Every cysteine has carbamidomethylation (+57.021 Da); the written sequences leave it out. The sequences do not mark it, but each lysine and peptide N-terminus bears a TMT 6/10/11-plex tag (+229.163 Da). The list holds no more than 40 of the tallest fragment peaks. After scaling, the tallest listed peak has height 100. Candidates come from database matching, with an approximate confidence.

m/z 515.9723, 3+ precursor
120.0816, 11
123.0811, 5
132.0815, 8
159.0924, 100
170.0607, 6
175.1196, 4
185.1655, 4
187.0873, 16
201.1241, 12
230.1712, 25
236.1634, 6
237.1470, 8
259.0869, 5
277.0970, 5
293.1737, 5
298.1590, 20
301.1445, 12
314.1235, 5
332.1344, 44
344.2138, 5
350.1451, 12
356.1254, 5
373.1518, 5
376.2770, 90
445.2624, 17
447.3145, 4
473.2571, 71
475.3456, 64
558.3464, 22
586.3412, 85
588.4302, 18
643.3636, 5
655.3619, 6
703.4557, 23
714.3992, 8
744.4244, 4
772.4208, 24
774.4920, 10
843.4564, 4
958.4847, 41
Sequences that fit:
  GGEIWADLVK | high, 99%
PTMs: only the fixed ones; Elemental formula: C66[13C]8H118N14[15N]2O19; Calculated mass: 1544.8968 Da; Mass error: -1.1 ppm; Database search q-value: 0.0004; Source protein: DctP family TRAP transporter solute-binding subunit (H16_A1328, Q0KC03); Protein positions: 48-57; Protein's organism: Cupriavidus necator; Observed mass: 1544.895 Da; Residues whose order the peaks leave open: G1-G2
Assignments:
159.0924	immonium W
376.2770	y1
586.3412	b4
473.2571	b3
475.3456	y2
958.4847	b7
230.1712	intact tag
772.4208	b5
703.4557	y4
558.3464	a4
588.4302	y3
445.2624	a3
774.4920	y5
373.1518	int. WAD
344.2138	b2
843.4564	b6
744.4244	a5

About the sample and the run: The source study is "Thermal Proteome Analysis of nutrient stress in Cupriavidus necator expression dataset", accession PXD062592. The biological material was derived from Cupriavidus necator H16. Recorded for this sample: strain: H16; material: cells. Proteolysis: trypsin. The instrument in this experiment was Q Exactive. Processing: isotope clusters collapsed and converted to charge 1; other peaks left as measured.